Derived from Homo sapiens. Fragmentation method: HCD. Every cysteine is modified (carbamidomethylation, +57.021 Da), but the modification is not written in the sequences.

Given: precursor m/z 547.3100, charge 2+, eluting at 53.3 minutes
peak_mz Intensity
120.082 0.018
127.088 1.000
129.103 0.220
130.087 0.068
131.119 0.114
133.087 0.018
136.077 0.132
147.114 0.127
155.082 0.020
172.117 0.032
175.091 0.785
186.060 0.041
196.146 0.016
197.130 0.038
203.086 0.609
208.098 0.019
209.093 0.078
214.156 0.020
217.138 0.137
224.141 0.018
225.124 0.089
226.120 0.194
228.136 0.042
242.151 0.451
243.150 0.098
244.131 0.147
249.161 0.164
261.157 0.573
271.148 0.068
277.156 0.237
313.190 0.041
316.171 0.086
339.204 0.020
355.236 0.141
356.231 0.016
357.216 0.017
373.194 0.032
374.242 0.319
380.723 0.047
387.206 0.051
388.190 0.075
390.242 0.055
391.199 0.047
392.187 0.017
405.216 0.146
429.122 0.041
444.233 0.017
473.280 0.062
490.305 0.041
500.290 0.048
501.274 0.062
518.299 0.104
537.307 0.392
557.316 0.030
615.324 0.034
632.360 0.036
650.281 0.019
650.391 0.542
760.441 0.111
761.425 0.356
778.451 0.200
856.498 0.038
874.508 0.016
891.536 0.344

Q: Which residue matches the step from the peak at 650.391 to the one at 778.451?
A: That is a gap of 128.060, so it matches glutamine (Q) (residue mass 128.059).

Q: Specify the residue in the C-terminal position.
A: The residue is lysine (K).

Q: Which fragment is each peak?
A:
129.103 → y1-H2O
130.087 → y1-NH3
136.077 → imm Y
147.114 → y1
175.091 → a2
203.086 → b2
214.156 → int LQ-CO
228.136 → int IN
242.151 → int LQ
244.131 → y2-NH3
249.161 → int LY-CO
261.157 → y2
277.156 → int LY
316.171 → b3
355.236 → int LQL
356.231 → y3-H2O
357.216 → y3-NH3
373.194 → int MLQ
374.242 → y3
390.242 → int LYI
391.199 → int YIN
405.216 → int QLY
444.233 → b4
518.299 → int LQLY
537.307 → y4
557.316 → b5
650.391 → y5
761.425 → y6-NH3
778.451 → y6
874.508 → y7-NH3
891.536 → y7

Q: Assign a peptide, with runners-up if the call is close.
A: AMLQLYINK
P(correct): 99%

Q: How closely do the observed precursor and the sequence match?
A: +4.8 ppm, based on a calculated m/z of 547.3074.

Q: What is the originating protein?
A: Glomulin (GLMN, Q92990), residues 386 to 394.

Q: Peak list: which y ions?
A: y1, y2, y3, y4, y5, y6 and y7.

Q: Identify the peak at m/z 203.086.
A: The peak at m/z 203.086 is b2: the first 2 residues (AM), charge 1+.